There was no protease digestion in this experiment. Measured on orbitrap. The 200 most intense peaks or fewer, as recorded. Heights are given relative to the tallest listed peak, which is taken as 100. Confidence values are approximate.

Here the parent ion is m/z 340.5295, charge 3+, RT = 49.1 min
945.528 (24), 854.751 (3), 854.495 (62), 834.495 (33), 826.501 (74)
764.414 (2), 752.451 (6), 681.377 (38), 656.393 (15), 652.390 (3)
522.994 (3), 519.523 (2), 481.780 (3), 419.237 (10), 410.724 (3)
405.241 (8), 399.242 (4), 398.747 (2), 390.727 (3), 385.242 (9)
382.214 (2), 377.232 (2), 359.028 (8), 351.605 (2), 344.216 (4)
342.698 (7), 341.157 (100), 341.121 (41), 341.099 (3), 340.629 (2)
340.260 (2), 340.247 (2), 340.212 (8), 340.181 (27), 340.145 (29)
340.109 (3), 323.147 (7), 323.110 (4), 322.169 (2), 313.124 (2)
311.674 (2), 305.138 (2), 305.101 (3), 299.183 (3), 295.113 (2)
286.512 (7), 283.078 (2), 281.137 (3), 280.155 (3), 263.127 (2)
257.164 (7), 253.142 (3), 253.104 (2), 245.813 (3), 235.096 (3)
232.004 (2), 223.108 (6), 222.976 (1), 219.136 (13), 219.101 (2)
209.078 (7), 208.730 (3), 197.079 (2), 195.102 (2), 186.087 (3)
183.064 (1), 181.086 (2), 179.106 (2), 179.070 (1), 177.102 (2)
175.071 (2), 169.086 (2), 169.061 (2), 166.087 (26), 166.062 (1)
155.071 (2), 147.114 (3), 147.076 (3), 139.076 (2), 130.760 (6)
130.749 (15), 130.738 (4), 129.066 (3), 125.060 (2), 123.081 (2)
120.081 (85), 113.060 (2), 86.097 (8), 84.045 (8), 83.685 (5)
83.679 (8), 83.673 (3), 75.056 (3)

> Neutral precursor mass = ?
Mass (neutral) 1018.567 Da, computed as (m/z − 1.00728) × 3.

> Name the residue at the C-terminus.
Phenylalanine [F].

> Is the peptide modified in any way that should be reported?
Modifications to report: none.

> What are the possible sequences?
GQVRRSLGF (0.99)

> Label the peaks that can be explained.
m/z 84.05: immonium Q-NH3
m/z 86.10: immonium L/I
m/z 120.08: immonium F
m/z 166.09: y1
m/z 169.06: b2-NH3
m/z 186.09: b2
m/z 223.11: y2
m/z 245.81: y6^3
m/z 257.16: a3
m/z 299.18: b5^2
m/z 342.70: b6^2
m/z 390.73: b7-NH3^2
m/z 399.24: b7^2
m/z 419.24: b8-NH3^2
m/z 481.78: y8^2
m/z 826.50: a8
m/z 834.50: y7
m/z 854.50: b8
m/z 945.53: y8-NH3